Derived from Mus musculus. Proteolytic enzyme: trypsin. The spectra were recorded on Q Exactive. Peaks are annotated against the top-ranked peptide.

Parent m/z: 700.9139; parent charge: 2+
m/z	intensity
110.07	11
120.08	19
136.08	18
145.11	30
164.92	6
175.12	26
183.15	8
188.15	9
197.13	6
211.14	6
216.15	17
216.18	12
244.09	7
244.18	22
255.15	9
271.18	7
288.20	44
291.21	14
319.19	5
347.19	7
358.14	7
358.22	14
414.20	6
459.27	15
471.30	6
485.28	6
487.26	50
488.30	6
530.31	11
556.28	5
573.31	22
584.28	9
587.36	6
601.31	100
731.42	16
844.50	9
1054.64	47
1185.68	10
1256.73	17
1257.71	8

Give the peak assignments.
m/z 175.12: y1 +R
m/z 485.28: y5
m/z 731.42: y7 +FV
m/z 844.50: y8 +I
m/z 1054.64: y10 +PL
m/z 1185.68: y11 +M
m/z 216.15: b1 +[iTRAQ4plex]-A
m/z 347.19: b2 +M
m/z 255.15: y2-NH3
m/z 188.15: a1
m/z 319.19: a2
m/z 471.30: int(PLIF)
m/z 120.08: immonium F
m/z 145.11: whole tag

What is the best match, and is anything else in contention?
[iTRAQ4plex]-AMPLIFVGGVPR (very strong)

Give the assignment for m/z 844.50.
The signal at m/z 844.50 is annotated y8: the last 8 residues (IFVGGVPR), charge 1+.

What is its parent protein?
Protein-tyrosine sulfotransferase 2 (Tpst2, O88856), residues 66 to 77.

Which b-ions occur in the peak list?
b1 and b2.

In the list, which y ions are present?
y1, y5, y7, y8, y10 and y11.